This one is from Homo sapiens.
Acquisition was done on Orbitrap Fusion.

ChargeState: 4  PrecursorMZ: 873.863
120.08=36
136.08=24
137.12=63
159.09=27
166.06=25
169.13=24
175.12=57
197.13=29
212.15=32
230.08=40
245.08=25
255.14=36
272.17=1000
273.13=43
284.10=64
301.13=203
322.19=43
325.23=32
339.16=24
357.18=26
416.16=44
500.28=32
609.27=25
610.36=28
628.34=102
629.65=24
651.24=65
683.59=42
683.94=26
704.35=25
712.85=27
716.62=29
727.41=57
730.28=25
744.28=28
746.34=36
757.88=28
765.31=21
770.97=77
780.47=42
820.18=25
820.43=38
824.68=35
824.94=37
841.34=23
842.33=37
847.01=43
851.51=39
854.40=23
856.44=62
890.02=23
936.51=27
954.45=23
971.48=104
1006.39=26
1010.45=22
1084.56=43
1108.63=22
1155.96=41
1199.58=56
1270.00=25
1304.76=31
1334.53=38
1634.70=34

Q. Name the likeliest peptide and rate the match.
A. YHDC(+57.02)QFS(+79.97)EHDWPVHNNFDIDEVQLDPR (prob. 99%)

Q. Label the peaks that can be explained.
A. 120.08 -> imm. F, 136.08 -> imm. Y, 159.09 -> imm. W, 169.13 -> int PV-28, 175.12 -> y1, 197.13 -> int PV, 245.08 -> int DE, 255.14 -> y2-17, 272.17 -> y2, 273.13 -> a2, 301.13 -> b2, 339.16 -> int EVQ-18, 357.18 -> int EVQ, 416.16 -> b3, 500.28 -> y4, 628.34 -> y5, 651.24 -> b10-98^2, 727.41 -> y6, 744.28 -> b11-98^2, 842.33 -> b13-98^2, 954.45 -> y16^2, 971.48 -> y8, 1084.56 -> y9, 1155.96 -> b18-98^2, 1199.58 -> y10, 1270.00 -> b20-98^2, 1334.53 -> b21-98^2